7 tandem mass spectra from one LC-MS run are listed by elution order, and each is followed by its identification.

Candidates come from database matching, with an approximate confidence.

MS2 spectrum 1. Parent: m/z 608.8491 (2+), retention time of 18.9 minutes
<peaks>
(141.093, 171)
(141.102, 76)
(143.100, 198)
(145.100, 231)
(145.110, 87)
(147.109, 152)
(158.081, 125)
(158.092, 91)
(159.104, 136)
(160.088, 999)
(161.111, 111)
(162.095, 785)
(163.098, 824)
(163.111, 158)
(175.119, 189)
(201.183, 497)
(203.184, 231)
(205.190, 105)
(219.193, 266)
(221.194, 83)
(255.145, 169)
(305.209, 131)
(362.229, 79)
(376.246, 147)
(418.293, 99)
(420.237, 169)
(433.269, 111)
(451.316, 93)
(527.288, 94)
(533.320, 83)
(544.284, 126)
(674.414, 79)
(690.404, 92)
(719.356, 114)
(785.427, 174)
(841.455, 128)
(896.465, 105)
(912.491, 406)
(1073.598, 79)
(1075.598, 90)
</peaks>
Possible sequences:
- [iTRAQ8plex]-ATVNPSAPR, 90%
Modified residues: an iTRAQ 8-plex tag on the N-terminus | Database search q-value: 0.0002
Annotation: 158.092 (y1-NH3), 175.119 (y1), 255.145 (y2-NH3), 305.209 (tag ion), 376.246 (b1), 527.288 (y5), 690.404 (b4), 841.455 (y8)

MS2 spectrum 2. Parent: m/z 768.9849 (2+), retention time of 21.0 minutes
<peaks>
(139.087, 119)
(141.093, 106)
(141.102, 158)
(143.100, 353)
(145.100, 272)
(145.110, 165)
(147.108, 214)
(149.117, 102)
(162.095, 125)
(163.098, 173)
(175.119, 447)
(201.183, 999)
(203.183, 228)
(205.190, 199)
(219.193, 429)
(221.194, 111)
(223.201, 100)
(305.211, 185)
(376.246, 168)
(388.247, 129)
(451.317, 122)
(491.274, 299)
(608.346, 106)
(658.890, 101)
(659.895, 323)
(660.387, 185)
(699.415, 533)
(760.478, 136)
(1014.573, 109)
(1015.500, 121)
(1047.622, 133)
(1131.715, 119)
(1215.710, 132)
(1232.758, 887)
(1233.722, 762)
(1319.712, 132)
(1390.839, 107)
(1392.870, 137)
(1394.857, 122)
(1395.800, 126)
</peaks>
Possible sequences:
- [iTRAQ8plex]-TK[iTRAQ8plex]PLNTVR, 90%
Modified residues: an iTRAQ 8-plex tag on the N-terminus and an iTRAQ 8-plex tag on K2 | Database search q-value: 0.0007
Annotation: 175.119 (y1), 305.211 (tag ion), 699.415 (y6), 760.478 (precursor-NH3++), 1131.715 (y7)

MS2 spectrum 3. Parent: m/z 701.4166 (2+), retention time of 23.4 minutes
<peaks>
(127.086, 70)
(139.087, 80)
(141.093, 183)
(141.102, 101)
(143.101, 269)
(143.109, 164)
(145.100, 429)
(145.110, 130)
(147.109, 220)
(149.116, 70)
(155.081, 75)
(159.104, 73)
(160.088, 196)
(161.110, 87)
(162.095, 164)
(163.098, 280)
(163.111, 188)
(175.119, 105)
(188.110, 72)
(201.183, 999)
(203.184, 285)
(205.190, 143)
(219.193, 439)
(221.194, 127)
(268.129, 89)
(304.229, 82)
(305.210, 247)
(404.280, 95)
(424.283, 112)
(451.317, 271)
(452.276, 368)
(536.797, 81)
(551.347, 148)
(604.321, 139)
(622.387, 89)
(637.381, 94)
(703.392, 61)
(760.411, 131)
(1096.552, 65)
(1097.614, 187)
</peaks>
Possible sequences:
- [iTRAQ8plex]-FVASNQK[iTRAQ8plex], 85%
Modified residues: an iTRAQ 8-plex tag on the N-terminus and an iTRAQ 8-plex tag on K7 | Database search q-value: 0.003
Annotation: 305.210 (tag ion), 424.283 (a1), 451.317 (y1), 452.276 (b1), 551.347 (b2), 622.387 (b3)

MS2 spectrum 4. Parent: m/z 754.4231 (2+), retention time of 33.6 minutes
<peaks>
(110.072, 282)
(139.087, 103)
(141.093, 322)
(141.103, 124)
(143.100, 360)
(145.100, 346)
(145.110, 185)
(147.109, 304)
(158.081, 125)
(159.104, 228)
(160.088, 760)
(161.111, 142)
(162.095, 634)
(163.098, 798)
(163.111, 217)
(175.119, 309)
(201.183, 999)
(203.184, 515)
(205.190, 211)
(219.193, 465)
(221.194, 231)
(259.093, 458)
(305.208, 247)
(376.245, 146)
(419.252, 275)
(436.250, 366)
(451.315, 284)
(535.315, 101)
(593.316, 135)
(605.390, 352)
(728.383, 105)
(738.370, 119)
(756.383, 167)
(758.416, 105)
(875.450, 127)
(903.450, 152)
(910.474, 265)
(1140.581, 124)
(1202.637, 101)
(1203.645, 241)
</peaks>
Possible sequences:
- [iTRAQ8plex]-NSSYFPGK[iTRAQ8plex], 90%
Modified residues: an iTRAQ 8-plex tag on the N-terminus and an iTRAQ 8-plex tag on K8 | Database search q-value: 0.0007
Annotation: 305.208 (tag ion), 419.252 (b1), 451.315 (y1), 593.316 (b3), 605.390 (y3), 728.383 (a4), 738.370 (b4-H2O), 756.383 (b4), 875.450 (a5), 903.450 (b5)

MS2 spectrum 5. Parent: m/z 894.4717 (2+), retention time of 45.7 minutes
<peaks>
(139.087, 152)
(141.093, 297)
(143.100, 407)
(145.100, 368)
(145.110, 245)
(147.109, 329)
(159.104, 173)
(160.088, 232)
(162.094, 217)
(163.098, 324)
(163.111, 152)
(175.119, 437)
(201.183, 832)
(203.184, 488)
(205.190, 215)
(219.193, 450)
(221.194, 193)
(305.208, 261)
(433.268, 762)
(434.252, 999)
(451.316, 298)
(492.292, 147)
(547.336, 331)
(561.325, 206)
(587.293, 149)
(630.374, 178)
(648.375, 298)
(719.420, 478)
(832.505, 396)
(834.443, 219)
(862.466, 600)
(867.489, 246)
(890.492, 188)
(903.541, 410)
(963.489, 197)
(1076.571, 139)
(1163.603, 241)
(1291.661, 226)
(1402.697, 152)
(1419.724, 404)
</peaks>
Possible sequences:
- [iTRAQ8plex]-QQSLETAM[Oxidation]SFVAR, 90%
Modified residues: an iTRAQ 8-plex tag on the N-terminus and oxidation on M8 | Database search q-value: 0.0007
Annotation: 175.119 (y1), 433.268 (b1), 492.292 (y4), 561.325 (b2), 834.443 (y8-CH4SO), 862.466 (precursor-CH4SO++), 890.492 (b5), 963.489 (y9-CH4SO), 1076.571 (y10-CH4SO), 1163.603 (y11-CH4SO), 1291.661 (y12-CH4SO)

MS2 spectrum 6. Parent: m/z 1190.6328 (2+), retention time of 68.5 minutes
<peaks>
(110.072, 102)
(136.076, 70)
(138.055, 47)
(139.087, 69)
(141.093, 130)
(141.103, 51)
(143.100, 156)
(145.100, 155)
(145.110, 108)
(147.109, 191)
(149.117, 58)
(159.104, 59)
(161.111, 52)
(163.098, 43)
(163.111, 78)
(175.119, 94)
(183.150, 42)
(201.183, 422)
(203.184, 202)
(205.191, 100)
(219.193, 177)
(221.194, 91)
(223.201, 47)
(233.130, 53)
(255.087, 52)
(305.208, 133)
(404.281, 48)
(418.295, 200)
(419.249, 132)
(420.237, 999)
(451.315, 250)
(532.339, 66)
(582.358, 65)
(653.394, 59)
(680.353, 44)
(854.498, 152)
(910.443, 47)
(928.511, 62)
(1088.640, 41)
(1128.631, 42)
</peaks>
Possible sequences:
- [iTRAQ8plex]-DPYTEQTISLFQAMK[iTRAQ8plex], 99%
Modified residues: an iTRAQ 8-plex tag on the N-terminus and an iTRAQ 8-plex tag on K15 | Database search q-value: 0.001
Annotation: 136.076 (Y immonium), 305.208 (tag ion), 420.237 (b1), 451.315 (y1), 582.358 (y2), 653.394 (y3), 680.353 (b3), 910.443 (b5), 928.511 (y5), 1128.631 (y7)

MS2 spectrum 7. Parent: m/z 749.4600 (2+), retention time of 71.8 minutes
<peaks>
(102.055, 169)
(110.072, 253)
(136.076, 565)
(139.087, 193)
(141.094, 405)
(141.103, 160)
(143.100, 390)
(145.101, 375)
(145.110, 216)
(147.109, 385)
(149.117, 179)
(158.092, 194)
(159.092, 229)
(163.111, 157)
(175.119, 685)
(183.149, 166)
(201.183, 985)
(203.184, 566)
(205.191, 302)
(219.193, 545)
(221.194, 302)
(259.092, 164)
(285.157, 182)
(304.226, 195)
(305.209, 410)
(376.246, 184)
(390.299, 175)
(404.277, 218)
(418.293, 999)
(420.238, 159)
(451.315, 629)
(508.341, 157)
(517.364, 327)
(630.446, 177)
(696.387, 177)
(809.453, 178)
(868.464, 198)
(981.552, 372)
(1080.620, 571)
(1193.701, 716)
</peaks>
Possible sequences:
- [iTRAQ8plex]-LVLVNAVYFR, 90%
Modified residues: an iTRAQ 8-plex tag on the N-terminus | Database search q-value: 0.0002
Annotation: 136.076 (Y immonium), 158.092 (y1-NH3), 175.119 (y1), 285.157 (int VNA), 390.299 (a1), 418.293 (b1), 517.364 (b2), 630.446 (b3), 868.464 (y7), 981.552 (y8), 1080.620 (y9)

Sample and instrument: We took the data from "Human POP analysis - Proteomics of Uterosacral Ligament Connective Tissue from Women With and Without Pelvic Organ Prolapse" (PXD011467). The material is from Homo sapiens. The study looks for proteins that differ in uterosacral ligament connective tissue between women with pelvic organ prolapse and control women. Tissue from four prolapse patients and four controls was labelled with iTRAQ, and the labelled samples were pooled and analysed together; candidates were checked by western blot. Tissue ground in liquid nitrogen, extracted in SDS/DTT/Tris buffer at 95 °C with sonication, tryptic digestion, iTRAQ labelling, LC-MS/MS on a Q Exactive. Conditions of this sample: material: uterosacral ligament connective tissue. Digestion was done with trypsin. Instrument: Q Exactive.